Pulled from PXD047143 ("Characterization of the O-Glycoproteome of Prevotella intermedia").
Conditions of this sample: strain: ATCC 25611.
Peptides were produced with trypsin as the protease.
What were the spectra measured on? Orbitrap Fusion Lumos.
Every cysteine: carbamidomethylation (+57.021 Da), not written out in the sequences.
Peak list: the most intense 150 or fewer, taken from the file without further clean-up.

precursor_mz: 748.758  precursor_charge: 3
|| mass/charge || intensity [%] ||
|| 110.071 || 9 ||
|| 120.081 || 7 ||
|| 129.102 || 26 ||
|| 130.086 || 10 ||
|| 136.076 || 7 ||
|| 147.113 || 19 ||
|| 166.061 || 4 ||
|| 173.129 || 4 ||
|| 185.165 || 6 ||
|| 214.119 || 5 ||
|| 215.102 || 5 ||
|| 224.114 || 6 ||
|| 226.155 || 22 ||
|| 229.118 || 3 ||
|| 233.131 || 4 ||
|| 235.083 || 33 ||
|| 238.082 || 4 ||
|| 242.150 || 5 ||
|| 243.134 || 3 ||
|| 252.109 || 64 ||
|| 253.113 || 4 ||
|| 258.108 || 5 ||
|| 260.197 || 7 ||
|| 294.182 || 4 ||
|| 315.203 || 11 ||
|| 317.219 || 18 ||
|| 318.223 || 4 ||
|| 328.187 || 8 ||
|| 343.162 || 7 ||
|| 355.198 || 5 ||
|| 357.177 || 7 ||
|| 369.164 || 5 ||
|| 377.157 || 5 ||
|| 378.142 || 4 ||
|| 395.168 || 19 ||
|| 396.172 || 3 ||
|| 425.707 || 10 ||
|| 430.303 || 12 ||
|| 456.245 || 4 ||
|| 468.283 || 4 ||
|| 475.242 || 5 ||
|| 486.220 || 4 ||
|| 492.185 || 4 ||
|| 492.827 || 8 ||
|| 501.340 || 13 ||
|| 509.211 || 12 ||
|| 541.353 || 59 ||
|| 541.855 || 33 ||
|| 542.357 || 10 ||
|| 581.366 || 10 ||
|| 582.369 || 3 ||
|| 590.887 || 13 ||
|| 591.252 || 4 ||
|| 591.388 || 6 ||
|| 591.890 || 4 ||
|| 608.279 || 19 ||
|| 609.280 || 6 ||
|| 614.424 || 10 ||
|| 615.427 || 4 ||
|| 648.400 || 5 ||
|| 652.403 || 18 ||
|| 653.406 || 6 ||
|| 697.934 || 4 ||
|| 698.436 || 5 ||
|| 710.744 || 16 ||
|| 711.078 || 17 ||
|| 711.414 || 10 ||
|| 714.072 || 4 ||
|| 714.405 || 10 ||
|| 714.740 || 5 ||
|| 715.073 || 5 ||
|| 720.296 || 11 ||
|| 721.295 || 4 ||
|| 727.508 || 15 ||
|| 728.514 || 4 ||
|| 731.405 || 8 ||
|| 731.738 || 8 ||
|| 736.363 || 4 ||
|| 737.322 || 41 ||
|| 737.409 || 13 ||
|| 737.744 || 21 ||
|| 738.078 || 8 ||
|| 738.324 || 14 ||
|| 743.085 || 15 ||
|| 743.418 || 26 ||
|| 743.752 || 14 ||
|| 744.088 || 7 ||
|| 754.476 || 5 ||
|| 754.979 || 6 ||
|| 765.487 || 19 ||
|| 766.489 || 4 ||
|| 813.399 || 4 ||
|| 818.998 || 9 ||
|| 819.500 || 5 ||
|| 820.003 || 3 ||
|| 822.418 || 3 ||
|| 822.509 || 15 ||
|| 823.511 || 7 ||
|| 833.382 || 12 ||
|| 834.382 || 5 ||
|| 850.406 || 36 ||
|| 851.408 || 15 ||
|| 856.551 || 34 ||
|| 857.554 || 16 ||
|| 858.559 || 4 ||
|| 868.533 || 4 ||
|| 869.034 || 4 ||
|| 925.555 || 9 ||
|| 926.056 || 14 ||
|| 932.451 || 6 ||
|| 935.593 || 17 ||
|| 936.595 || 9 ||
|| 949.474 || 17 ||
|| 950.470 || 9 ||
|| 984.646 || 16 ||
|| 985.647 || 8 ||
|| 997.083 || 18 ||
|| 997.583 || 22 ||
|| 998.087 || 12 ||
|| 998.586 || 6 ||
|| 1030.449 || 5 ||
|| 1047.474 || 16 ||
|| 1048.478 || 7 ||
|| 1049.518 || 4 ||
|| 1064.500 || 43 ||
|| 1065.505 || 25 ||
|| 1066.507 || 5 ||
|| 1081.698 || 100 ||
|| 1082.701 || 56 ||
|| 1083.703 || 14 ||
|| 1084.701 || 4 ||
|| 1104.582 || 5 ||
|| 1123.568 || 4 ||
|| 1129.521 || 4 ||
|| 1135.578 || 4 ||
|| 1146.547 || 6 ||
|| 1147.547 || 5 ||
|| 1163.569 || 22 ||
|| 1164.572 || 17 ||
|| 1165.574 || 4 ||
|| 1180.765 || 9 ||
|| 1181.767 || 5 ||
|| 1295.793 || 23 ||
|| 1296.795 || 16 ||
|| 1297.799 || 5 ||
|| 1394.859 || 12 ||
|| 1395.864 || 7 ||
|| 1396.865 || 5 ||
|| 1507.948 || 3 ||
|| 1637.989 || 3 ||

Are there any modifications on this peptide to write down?
Yes, list methylation on E3.

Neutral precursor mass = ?
It comes to 2243.252 Da, via (m/z − 1.00728) × 3.

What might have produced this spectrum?
NHE[+14.0157]NVELVDVPKELLALGLK
Est. probability: 90%
Competing matches: none found

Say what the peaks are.
110.07 Imm-H; 129.10 y1-18; 130.09 y1-17; 147.11 y1; 214.12 int NV; 215.10 int VD; 224.11 a2; 226.16 int PK; 229.12 int VE; 235.08 b2-17; 242.15 int ALG; 243.13 int EL; 252.11 b2; 253.11 b2 M+1; 258.11 int E[+14.0157]N; 260.20 y2; 317.22 y3; 318.22 y3 M+1; 328.19 int LVD; 343.16 int NVE; 355.20 int PKE; 357.18 int E[+14.0157]NV; 369.16 b6^2; 377.16 b3-18; 378.14 b3-17; 395.17 b3; 396.17 b3 M+1; 425.71 b7^2; 430.30 y4; 456.25 int NVEL; 468.28 int PKEL; 475.24 b8^2; 486.22 int E[+14.0157]NVE; 492.19 b4-17; 492.83 y9^2; 501.34 y5; 509.21 b4; 541.35 y10^2; 541.86 y10^2 M+1; 542.36 y10^2 M+2; 581.37 int PKELL; 582.37 int PKELL M+1; 590.89 y11^2; 591.25 b5-17; 591.39 y11^2 M+1; 591.89 y11^2 M+2; 608.28 b5; 609.28 b5 M+1; 614.42 y6; 615.43 y6 M+1; 648.40 y12^2; 652.40 int PKELLA; 653.41 int PKELLA M+1; 697.93 y13^2; 698.44 y13^2 M+1; 710.74 y19^3; 711.08 y19^3 M+1; 711.41 y19^3 M+2; 720.30 b6-17; 721.30 b6-17 M+1; 727.51 y7; 728.51 y7 M+1; 737.32 b6; 743.09 prec-17^3; 743.42 prec-17^3 M+1; 743.75 prec-17^3 M+2; 744.09 prec-17^3 M+3; 754.48 y14^2; 754.98 y14^2 M+1; 819.00 y15^2; 819.50 y15^2 M+1; 820.00 y15^2 M+2; 833.38 b7-17; 834.38 b7-17 M+1; 850.41 b7; 851.41 b7 M+1; 856.55 y8; 857.55 y8 M+1; 858.56 y8 M+2; 868.53 y16^2; 869.03 y16^2 M+1; 925.56 y17^2; 926.06 y17^2 M+1; 932.45 b8-17; 949.47 b8; 950.47 b8 M+1; 984.65 y9; 985.65 y9 M+1; 997.08 y18^2; 997.58 y18^2 M+1; 998.09 y18^2 M+2; 998.59 y18^2 M+3; 1047.47 b9-17; 1048.48 b9-17 M+1; 1064.50 b9; 1065.51 b9 M+1; 1066.51 b9 M+2; 1081.70 y10; 1082.70 y10 M+1; 1083.70 y10 M+2; 1084.70 y10 M+3; 1135.58 a10; 1146.55 b10-17; 1147.55 b10-17 M+1; 1163.57 b10; 1164.57 b10 M+1; 1165.57 b10 M+2; 1180.77 y11; 1181.77 y11 M+1; 1295.79 y12; 1296.80 y12 M+1; 1297.80 y12 M+2; 1394.86 y13; 1395.86 y13 M+1; 1396.87 y13 M+2; 1507.95 y14